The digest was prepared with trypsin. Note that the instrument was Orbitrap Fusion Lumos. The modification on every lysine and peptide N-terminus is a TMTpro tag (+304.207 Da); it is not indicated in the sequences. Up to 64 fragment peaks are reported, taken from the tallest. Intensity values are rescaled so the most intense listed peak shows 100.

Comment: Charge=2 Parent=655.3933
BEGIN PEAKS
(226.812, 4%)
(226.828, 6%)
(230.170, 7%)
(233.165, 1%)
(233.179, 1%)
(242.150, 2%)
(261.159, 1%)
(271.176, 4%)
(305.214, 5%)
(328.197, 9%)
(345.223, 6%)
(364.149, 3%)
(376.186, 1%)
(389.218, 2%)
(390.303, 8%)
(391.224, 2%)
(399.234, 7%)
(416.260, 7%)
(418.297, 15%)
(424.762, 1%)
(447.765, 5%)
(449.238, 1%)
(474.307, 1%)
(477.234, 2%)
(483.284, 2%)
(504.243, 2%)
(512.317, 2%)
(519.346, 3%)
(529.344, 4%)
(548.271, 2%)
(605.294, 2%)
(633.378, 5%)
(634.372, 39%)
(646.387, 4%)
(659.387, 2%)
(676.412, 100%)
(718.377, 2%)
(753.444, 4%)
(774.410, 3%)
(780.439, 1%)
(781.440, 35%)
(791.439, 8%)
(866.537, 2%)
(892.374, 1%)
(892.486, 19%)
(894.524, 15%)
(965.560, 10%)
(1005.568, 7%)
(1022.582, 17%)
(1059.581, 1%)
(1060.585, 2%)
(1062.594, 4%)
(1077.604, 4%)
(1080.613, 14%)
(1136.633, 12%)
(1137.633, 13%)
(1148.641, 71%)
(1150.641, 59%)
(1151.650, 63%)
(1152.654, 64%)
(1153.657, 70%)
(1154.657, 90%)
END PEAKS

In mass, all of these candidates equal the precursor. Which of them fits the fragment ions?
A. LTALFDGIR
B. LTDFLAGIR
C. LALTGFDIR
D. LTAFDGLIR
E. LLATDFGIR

Choice B, LTDFLAGIR.

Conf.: secure
Peak identities:
676.41 → y6
634.37 → b3
781.44 → b4
892.49 → y8
1022.58 → b7
894.52 → b5
418.30 → b1
965.56 → b6
328.20 → y3-NH3
390.30 → a1
791.44 → y7
399.23 → y4-NH3
416.26 → y4
345.22 → y3
305.21 → tag ion
529.34 → y5
646.39 → parent-H2O²⁺
271.18 → y2-NH3
753.44 → a4
519.35 → b2
774.41 → y7-NH3
364.15 → int TDF
659.39 → y6-NH3
477.23 → int TDFL
242.15 → int LAG
389.22 → int FLAG
512.32 → y5-NH3
376.19 → int DFL